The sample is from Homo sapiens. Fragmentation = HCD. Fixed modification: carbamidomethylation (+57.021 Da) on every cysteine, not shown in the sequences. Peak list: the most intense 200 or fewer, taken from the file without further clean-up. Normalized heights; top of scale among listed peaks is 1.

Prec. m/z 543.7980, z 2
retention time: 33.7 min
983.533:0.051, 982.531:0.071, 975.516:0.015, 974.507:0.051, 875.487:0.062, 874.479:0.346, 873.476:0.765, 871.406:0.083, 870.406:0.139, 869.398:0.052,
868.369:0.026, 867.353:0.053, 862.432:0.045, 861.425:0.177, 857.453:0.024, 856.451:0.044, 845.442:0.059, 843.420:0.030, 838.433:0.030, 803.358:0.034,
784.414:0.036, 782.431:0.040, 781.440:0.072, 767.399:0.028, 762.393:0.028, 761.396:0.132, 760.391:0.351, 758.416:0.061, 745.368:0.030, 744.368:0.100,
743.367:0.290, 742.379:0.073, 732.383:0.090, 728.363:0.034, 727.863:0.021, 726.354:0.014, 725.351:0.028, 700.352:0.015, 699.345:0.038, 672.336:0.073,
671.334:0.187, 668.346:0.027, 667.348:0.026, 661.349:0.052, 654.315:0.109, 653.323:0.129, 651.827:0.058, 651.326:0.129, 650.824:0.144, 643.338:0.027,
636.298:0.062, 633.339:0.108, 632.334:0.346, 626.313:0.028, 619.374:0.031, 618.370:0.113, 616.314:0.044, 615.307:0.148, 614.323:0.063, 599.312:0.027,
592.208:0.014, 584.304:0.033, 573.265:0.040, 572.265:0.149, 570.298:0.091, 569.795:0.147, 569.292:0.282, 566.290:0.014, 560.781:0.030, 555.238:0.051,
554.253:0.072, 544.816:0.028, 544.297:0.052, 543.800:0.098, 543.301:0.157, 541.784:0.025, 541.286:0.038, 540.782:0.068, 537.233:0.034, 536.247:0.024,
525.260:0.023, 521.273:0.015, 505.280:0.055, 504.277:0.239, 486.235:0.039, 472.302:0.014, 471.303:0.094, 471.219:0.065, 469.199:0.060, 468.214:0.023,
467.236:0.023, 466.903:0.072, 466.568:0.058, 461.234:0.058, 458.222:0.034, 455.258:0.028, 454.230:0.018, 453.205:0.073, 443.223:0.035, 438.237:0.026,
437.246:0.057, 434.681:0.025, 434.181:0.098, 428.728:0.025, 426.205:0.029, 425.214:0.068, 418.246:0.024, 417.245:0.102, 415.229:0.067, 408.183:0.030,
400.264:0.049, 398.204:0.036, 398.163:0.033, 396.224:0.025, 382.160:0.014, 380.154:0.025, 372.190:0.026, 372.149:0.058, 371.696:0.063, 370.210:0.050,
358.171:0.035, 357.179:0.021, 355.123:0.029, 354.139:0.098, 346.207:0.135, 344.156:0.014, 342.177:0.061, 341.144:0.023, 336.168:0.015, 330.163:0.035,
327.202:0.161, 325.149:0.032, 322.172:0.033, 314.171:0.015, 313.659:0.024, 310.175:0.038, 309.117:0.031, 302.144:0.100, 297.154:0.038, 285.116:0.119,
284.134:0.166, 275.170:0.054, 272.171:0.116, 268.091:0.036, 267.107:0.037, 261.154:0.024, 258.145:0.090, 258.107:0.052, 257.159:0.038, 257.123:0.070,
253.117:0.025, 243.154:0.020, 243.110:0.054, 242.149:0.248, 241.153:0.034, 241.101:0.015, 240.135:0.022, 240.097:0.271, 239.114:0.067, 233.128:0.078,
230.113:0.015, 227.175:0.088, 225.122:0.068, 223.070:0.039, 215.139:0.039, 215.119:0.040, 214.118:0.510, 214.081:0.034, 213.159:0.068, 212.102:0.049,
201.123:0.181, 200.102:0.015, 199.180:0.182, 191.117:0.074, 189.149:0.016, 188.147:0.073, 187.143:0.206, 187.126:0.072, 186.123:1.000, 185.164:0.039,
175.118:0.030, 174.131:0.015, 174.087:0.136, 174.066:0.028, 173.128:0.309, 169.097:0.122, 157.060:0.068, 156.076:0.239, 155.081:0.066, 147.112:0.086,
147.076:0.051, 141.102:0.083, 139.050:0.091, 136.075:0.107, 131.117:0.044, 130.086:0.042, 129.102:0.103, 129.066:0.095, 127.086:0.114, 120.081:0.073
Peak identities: 147.11 (y1 +K), 275.17 (y2 +Q), 346.21 (y3 +A), 417.25 (y4 +A), 504.28 (y5 +S), 632.33 (y6 +Q), 760.39 (y7 +Q), 873.48 (y8 +L), 437.25 (y8++), 214.12 (b2 +NV), 327.20 (b3 +L), 455.26 (b4 +Q), 129.10 (y1-H2O), 130.09 (y1-NH3), 257.16 (y2-H2O), 258.15 (y2-NH3), 614.32 (y6-H2O), 615.31 (y6-NH3), 742.38 (y7-H2O), 743.37 (y7-NH3), 371.70 (y7-H2O++), 372.19 (y7-NH3++), 856.45 (y8-NH3), 428.73 (y8-NH3++), 310.18 (b3-NH3), 438.24 (b4-NH3), 566.29 (b5-NH3), 653.32 (b6-NH3), 186.12 (a2), 543.80 (precursor++), 212.10 (internal SAA-H2O), 230.11 (internal SAA), 344.16 (internal QQS), 358.17 (internal QSAA), 370.21 (internal LQQ), 187.13 (a2 iso1), 215.12 (b2 iso1), 418.25 (y4 iso1), 505.28 (y5 iso1), 544.30 (precursor++ iso1), 616.31 (y6-NH3 iso1), 633.34 (y6 iso1), 744.37 (y7-NH3 iso1), 745.37 (y7-NH3 iso2), 761.40 (y7 iso1), 762.39 (y7 iso2), 857.45 (y8-NH3 iso1), 874.48 (y8 iso1), 875.49 (y8 iso2)
Suggested sequence: NVLQQSAAQK (confidence 0.99)
Mods: none
Error: -1.4 ppm
Share of listed intensity explained: 40%
Protein match: Ubiquitin carboxyl-terminal hydrolase 25 (USP25, Q9UHP3)
Location: 6-15
Precursor neutral mass: 1085.581 Da
Order not fixed by the main ion series: N1-V2